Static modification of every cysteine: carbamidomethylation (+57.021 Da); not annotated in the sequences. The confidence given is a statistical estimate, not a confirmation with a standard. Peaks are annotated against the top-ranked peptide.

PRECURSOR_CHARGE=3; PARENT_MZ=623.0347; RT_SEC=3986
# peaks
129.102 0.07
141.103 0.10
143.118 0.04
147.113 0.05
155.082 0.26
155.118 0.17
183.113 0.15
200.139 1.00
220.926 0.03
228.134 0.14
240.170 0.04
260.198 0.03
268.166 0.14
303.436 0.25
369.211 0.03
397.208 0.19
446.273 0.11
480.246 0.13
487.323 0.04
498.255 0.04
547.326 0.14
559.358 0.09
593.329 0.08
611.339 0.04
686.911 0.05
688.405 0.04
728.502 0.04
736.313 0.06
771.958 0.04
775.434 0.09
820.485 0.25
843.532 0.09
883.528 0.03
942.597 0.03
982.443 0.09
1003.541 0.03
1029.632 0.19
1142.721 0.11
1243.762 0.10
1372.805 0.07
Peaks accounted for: 200.14 a2 | 155.08 internal-PG | 820.49 y15²⁺ | 397.21 internal-PGIE | 1029.63 y9 | 547.33 y15³⁺ | 228.13 b2 | 268.17 internal-IPG | 1142.72 y10 | 1243.76 y11 | 843.53 y7 | 129.10 y1-H2O | 1372.81 y12 | 147.11 y1 | 686.91 y12²⁺ | 771.96 y14²⁺ | 498.26 internal-PGIET | 487.32 y4 | 611.34 internal-PGIETI | 728.50 y6 | 260.20 y2 | 942.60 y8
Suggested sequence: NIPGIETISVDKLNLLK
Match confidence: very high, 99%
Modified residues: none; Theoretical neutral mass: 1866.0826 Da; Mass error: -0.2 ppm; From protein: Large ribosomal subunit protein uL4 C-terminal domain-containing protein (Dvir\GJ10395, B4M6G6); Residues: 226-242; Protein's organism: Drosophila virilis; Neutral mass: 1866.082 Da; Stretches of unproven order: N1-I2, G4-I5, K12-L13, N14-L15

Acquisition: Origin (species): Drosophila virilis. The sample: treatment: FLAG pull-down of MSL2vir-FLAG; extract: anti-FLAG affinity purification, on-bead tryptic digest. The digest was prepared with trypsin. Spectra were acquired by HCD fragmentation; the instrument was Q Exactive HF.